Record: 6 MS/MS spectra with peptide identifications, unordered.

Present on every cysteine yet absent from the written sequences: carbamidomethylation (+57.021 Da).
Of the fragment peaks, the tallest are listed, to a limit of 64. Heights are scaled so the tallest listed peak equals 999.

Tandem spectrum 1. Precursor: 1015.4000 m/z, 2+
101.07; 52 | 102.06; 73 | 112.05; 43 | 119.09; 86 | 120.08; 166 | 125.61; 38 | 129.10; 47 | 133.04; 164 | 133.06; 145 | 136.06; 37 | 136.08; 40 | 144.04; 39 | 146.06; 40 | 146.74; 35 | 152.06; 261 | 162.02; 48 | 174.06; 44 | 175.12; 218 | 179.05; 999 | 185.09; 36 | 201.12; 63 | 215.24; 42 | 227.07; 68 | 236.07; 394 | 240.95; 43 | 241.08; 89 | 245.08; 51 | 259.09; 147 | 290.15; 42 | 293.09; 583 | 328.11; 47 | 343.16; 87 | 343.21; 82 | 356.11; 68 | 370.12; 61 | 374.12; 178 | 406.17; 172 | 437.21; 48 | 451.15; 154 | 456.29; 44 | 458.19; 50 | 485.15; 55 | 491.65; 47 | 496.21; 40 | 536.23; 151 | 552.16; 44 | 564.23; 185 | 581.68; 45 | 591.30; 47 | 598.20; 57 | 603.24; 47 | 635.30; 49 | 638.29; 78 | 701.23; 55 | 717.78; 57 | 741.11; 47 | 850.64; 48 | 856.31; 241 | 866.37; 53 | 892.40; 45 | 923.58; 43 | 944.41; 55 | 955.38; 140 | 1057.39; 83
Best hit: EDEEESLNEVGYDDIGGC (confidence 0.90)
Peaks accounted for:
102.06,a1
133.04,C(cam) immonium
136.08,Y immonium
179.05,y1
201.12,SL internal
227.07,b2-H2O
236.07,y2
241.08,EE-H2O internal
245.08,b2
259.09,EE internal
293.09,y3
343.16,NEV internal
356.11,b3-H2O
374.12,b3
406.17,y4
451.15,GYDD internal
485.15,b4-H2O
701.23,b6-H2O
856.31,y8
955.38,y9
1057.39,b9-H2O

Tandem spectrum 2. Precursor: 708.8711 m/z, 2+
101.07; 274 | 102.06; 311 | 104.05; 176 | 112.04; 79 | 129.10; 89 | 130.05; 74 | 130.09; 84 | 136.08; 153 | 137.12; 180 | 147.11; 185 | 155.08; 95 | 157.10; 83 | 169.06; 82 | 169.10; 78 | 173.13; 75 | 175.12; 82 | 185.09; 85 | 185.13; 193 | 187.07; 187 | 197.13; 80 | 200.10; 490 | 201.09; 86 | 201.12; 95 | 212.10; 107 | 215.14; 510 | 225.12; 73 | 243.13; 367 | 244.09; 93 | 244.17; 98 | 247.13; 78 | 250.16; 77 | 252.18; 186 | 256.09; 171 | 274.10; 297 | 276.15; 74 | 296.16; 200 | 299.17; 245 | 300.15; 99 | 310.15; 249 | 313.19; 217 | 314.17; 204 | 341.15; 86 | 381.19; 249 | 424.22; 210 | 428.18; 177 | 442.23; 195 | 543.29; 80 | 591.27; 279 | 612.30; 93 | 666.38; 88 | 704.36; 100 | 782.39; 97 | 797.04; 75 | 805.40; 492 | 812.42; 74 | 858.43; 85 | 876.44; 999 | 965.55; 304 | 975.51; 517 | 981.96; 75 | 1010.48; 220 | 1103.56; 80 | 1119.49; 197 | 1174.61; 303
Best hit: EIAQVATISANGDK (confidence 0.99)
Peaks accounted for:
101.07,Q immonium
102.06,a1
129.10,y1-H2O
130.09,y1-NH3
147.11,y1
173.13,IS-CO internal
185.13,IA internal
200.10,AQ internal
201.12,IS internal
215.14,a2
225.12,b2-H2O
243.13,b2
296.16,b3-H2O
299.17,AQV internal
313.19,IAQ internal
314.17,b3
424.22,b4-H2O
442.23,b4
543.29,y11-H2O^2+
591.27,y6
704.36,y7
805.40,y8
858.43,y9-H2O
876.44,y9
975.51,y10
1103.56,y11
1174.61,y12

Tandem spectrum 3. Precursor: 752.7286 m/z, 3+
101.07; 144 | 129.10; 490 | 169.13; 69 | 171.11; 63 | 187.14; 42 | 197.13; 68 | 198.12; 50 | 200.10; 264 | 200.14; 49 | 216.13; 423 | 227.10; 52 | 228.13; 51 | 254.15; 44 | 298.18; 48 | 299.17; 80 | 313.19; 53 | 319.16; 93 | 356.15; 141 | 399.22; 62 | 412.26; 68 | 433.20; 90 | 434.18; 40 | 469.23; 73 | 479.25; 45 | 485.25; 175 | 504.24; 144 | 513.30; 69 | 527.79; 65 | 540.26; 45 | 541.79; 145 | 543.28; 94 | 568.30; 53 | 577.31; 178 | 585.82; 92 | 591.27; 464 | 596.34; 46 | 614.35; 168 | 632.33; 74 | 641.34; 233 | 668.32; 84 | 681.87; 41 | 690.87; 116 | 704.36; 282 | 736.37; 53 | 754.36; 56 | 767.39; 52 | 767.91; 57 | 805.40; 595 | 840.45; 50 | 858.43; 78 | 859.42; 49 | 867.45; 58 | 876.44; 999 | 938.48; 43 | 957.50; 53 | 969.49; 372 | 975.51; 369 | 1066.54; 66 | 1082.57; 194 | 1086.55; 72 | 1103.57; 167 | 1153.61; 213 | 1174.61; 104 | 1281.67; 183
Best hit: SKPVTTPEEIAQVATISANGDK (confidence 0.99)
Peaks accounted for:
101.07,Q immonium
129.10,y1-H2O
169.13,PV-CO internal
171.11,VA internal
197.13,PV internal
198.12,b2-H2O
200.10,AQ internal
200.14,QV-CO internal
216.13,b2
227.10,PE internal
228.13,QV internal
298.18,PVT internal
299.17,AQV internal
313.19,b3
319.16,y3
356.15,PEE internal
399.22,PVTT internal
412.26,b4
433.20,y4
469.23,PEEI internal
479.25,y10-H2O^2+
485.25,b9^2+
504.24,y5
513.30,b5
540.26,PEEIA internal
541.79,b10^2+
543.28,y11-H2O^2+
568.30,b11-H2O^2+
577.31,b11^2+
591.27,y6
596.34,b6-H2O
614.35,b6
632.33,b12-H2O^2+
641.34,b12^2+
668.32,PEEIAQ internal
681.87,b13-H2O^2+
690.87,b13^2+
704.36,y7
767.91,b15-H2O^2+
805.40,y8
840.45,b8
858.43,y9-H2O
859.42,y9-NH3
876.44,y9
957.50,y10-H2O
969.49,b9
975.51,y10
1082.57,b10
1086.55,y11-NH3
1103.57,y11
1153.61,b11
1174.61,y12
1281.67,b12

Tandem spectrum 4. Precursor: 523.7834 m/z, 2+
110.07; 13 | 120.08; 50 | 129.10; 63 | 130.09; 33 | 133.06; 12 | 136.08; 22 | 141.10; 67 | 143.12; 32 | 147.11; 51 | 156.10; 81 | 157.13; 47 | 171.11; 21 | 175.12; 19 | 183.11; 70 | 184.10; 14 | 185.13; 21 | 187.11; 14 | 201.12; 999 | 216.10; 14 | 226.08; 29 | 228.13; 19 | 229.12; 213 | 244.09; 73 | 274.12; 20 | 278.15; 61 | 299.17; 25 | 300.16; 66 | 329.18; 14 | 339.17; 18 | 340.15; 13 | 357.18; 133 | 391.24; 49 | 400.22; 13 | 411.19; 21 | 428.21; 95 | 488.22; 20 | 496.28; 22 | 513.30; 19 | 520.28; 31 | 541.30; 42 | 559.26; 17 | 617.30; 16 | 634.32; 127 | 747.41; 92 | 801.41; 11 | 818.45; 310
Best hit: DIAINELMK (confidence 0.99)
Peaks accounted for:
129.10,y1-H2O
130.09,y1-NH3
147.11,y1
157.13,IA-CO internal
185.13,IA internal
201.12,a2
216.10,NE-CO internal
226.08,NE-H2O internal
228.13,IN internal
229.12,b2
244.09,NE internal
278.15,y2
299.17,AIN internal
300.16,b3
339.17,INE-H2O internal
357.18,INE internal
391.24,y3
428.21,AINE internal
488.22,NELM internal
520.28,y4
617.30,y5-NH3
634.32,y5
747.41,y6
801.41,y7-NH3
818.45,y7

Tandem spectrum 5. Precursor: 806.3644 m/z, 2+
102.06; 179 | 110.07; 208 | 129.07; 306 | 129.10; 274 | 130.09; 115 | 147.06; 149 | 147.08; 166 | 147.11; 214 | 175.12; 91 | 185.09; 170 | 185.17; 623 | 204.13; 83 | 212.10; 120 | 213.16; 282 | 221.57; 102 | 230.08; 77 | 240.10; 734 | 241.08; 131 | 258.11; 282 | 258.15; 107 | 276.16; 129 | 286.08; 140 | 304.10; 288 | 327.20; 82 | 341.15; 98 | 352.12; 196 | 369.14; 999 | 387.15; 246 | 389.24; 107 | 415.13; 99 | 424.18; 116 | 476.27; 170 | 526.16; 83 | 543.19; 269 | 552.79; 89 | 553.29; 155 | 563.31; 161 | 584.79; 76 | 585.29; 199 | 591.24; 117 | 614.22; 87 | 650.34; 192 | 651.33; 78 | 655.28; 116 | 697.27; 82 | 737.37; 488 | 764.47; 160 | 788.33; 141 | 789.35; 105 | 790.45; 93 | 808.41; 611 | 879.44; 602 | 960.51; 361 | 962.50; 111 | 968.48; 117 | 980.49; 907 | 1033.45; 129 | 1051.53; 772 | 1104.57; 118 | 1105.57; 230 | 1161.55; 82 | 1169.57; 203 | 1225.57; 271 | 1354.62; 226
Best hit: (+43.01)-EQEMATAASSSSLEK (confidence 0.99)
Peaks accounted for:
102.06,E immonium
129.10,y1-H2O
130.09,y1-NH3
147.11,y1
258.15,y2-H2O
276.16,y2
389.24,y3
476.27,y4
543.19,b4-H2O
563.31,y5
614.22,b5-H2O
650.34,y6
737.37,y7
808.41,y8
879.44,y9
980.49,y10
1051.53,y11

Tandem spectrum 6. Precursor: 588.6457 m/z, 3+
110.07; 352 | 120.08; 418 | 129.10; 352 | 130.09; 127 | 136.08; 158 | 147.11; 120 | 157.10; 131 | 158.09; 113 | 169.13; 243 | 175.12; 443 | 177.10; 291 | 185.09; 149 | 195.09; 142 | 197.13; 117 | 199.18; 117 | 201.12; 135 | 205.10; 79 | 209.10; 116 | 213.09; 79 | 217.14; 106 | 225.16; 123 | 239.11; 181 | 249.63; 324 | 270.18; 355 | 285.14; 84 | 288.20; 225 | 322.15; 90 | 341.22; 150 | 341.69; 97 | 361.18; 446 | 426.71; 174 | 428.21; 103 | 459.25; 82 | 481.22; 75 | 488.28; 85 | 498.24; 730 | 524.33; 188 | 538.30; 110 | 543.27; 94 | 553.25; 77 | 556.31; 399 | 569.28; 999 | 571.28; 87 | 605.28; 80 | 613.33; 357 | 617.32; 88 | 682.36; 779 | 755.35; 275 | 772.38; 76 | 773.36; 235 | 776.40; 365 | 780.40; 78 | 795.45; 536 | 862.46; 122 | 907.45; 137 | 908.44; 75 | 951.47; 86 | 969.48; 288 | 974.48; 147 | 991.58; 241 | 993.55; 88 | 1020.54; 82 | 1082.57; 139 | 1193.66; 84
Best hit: GFQTHTTPVLLAHGER (confidence 0.99)
Peaks accounted for:
110.07,H immonium
120.08,F immonium
158.09,y1-NH3
169.13,PV-CO internal
175.12,y1
177.10,a2
195.09,HG internal
197.13,PV internal
205.10,b2
209.10,AH internal
239.11,TH internal
249.63,y4^2+
285.14,y5^2+
341.69,y6^2+
361.18,y3
426.71,b8-H2O^2+
481.22,y4-NH3
498.24,y4
538.30,y10-NH3^2+
553.25,b5-H2O
569.28,y5
682.36,y6
755.35,b7-H2O
773.36,b7
795.45,y7
951.47,b9-H2O
969.48,b9
991.58,y9
1082.57,b10
1193.66,y11

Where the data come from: Source organism: Homo sapiens. Fragment ions were generated by HCD.